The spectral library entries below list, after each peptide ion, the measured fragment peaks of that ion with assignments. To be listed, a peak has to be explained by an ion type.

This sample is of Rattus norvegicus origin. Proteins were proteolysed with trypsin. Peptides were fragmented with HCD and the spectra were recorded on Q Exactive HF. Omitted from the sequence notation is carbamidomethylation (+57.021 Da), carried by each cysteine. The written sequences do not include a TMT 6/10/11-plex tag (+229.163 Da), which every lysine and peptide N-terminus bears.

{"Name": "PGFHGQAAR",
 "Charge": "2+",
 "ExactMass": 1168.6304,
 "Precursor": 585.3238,
 "mz": [101.071, 110.072, 112.088, 158.092, 175.119, 229.131, 230.171, 384.246, 427.232, 454.239, 462.747, 498.267, 502.277, 503.322, 531.315, 576.321, 576.812, 639.334, 668.372, 725.392, 843.421, 924.488],
 "intensity": [7, 29, 8, 12, 55, 6, 100, 7, 24, 5, 25, 8, 12, 8, 21, 13, 23, 13, 15, 7, 13, 12],
 "label": ["Imm-Q", "Imm-H", "Imm-R-NH3", "y1-NH3", "y1", "y2-NH3", "intact tag", "b2", "b6++", "b7-NH3++", "b7++", "b8++", "y5", "a3", "b3", "precursor-H2O++", "precursor-NH3++", "y6", "b4", "b5", "y8", "b7"]}
Match confidence: almost certain, 99%

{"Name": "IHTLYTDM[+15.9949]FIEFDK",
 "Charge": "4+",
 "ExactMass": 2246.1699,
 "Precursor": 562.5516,
 "mz": [102.055, 110.072, 120.081, 136.076, 197.128, 215.140, 230.171, 243.134, 263.070, 291.184, 319.692, 338.723, 343.255, 347.727, 364.116, 376.276, 380.148, 429.258, 470.779, 479.782, 480.316, 491.304, 527.180, 528.290, 537.296, 581.363, 601.807, 610.814, 638.372, 676.440, 684.343, 694.447, 749.403, 767.414, 857.513, 880.504, 1073.576],
 "intensity": [12, 3, 100, 16, 3, 3, 22, 3, 4, 4, 2, 3, 4, 8, 7, 69, 3, 8, 6, 4, 6, 39, 3, 13, 82, 6, 9, 45, 40, 3, 5, 12, 12, 45, 10, 3, 6],
 "label": ["Imm-E", "Imm-H", "Imm-F", "Imm-Y", "int TL-H2O", "int TL", "intact tag", "int IE", "int DM[+15.9949]", "b3++", "y3++", "b4-H2O++", "b1", "b4++", "int TDM[+15.9949]", "y1", "int YTD", "b5++", "b6-H2O++", "b6++", "b2", "y2", "int YTDM[+15.9949]", "b7-H2O++", "b7++", "b3", "b8-H2O++", "b8++", "y3", "b4-H2O", "b9++", "b4", "y4-H2O", "y4", "b5", "y5", "b7"]}
Match confidence: almost certain, 99%

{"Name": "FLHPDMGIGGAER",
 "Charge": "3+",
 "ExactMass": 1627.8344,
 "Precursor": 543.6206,
 "mz": [110.072, 120.081, 175.119, 230.170, 314.194, 377.238, 401.148, 420.234, 432.220, 462.329, 489.241, 490.322, 501.737, 514.266, 599.389, 602.327, 609.373, 627.383, 659.349, 790.389, 905.417, 1002.468],
 "intensity": [76, 17, 29, 79, 18, 31, 12, 60, 8, 12, 63, 100, 17, 21, 32, 18, 13, 70, 51, 48, 34, 18],
 "label": ["Imm-H", "Imm-F", "y1", "intact tag", "b3++", "b1", "int PDMG", "b5++", "y4", "a2", "y5", "b2", "y10++", "b7++", "a3", "y6", "b3-H2O", "b3", "y7", "y8", "y9", "y10"]}
Match confidence: almost certain, 99%

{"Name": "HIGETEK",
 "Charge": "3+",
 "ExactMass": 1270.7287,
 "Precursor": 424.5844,
 "mz": [102.056, 110.072, 184.118, 230.170, 244.157, 269.170, 294.678, 333.692, 339.236, 367.229, 375.213, 376.276, 418.586, 418.912, 487.306, 505.317, 537.337, 606.366, 735.404, 792.427],
 "intensity": [20, 63, 8, 92, 6, 13, 5, 13, 7, 70, 8, 100, 5, 6, 8, 30, 11, 23, 6, 5],
 "label": ["Imm-E", "Imm-H", "b1++", "intact tag", "y2-H2O++", "b3++", "y3-H2O++", "b4++", "a1", "b1", "b5-H2O++", "y1", "precursor-H2O+++", "precursor-NH3+++", "y2-H2O", "y2", "b3", "y3", "y4", "y5"]}
Match confidence: almost certain, 99%

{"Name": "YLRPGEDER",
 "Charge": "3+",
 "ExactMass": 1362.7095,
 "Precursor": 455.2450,
 "mz": [102.055, 112.087, 136.076, 155.081, 158.093, 159.077, 175.119, 187.071, 230.171, 287.133, 304.162, 331.714, 351.658, 393.234, 473.278, 506.318, 530.785, 595.313, 605.258, 645.395, 702.304],
 "intensity": [8, 22, 14, 7, 23, 14, 67, 8, 34, 5, 100, 11, 5, 16, 5, 14, 65, 5, 4, 12, 22],
 "label": ["Imm-E", "Imm-R-NH3", "Imm-Y", "int PG", "y1-NH3", "int GE-CO", "y1", "int GE", "intact tag", "y2-NH3", "y2", "b3++", "y6++", "b1", "b6++", "b2", "b7++", "b8++", "y5", "b3-NH3", "y6"]}
Match confidence: almost certain, 99%